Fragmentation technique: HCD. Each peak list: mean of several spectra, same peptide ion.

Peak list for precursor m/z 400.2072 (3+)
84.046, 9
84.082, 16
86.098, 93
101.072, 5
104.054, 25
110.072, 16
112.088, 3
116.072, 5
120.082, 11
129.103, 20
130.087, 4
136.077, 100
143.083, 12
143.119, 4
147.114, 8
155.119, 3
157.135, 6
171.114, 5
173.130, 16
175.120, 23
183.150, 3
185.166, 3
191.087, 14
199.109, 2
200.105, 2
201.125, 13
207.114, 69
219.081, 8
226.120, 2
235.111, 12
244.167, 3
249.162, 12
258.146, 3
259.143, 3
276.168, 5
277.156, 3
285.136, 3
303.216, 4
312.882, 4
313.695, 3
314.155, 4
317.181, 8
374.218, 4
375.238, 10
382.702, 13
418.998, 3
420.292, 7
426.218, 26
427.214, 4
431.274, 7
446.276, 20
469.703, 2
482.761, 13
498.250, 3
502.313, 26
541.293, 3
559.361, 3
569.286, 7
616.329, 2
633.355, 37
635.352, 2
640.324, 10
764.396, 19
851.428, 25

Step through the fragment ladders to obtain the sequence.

Precursor at m/z 400.2072 and 3+, hence neutral mass 1197.600 Da.

y series (read from the C-terminus; start 19.018, water plus a proton):
y1 175.120: +156.102 = R
y2 303.216: +128.096 = K
y3 431.274: +128.058 = Q
y4 502.313: +71.039 = A
y5 633.355: +131.042 = M
y6 764.396: +131.041 = M
y7 851.428: +87.032 = S
How far from the last y ion to MH+? 347.18 = a gap that this step does not resolve

So far the sequence reads [347.18 Da]SMMAQKR, with masses in place of the unread parts.

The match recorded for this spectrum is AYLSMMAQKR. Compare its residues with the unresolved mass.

347.18: AYL, 347.185 by calculation
The peptide's calculated mass is 1197.600 Da.

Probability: 99%
Ions assigned: {"immonium Q-NH3": 84.046, "immonium K-NH3": 84.082, "immonium L/I": 86.098, "immonium Q": 101.072, "immonium M": 104.054, "immonium R-NH3": 112.088, "immonium Y": 136.077, "internal LS-CO": 173.130, "y1+": 175.120, "internal SM-CO": 191.087, "internal AQ": 200.105, "internal LS": 201.125, "a2+": 207.114, "internal SM": 219.081, "b2+": 235.111, "internal YL-CO": 249.162, "internal YL": 277.156, "y2+": 303.216, "y5++": 317.181, "y6++": 382.702, "y7++": 426.218, "y3+": 431.274, "y8++": 482.761, "y4+": 502.313, "y5-NH3+": 616.329, "y5+": 633.355, "y6+": 764.396, "y7+": 851.428}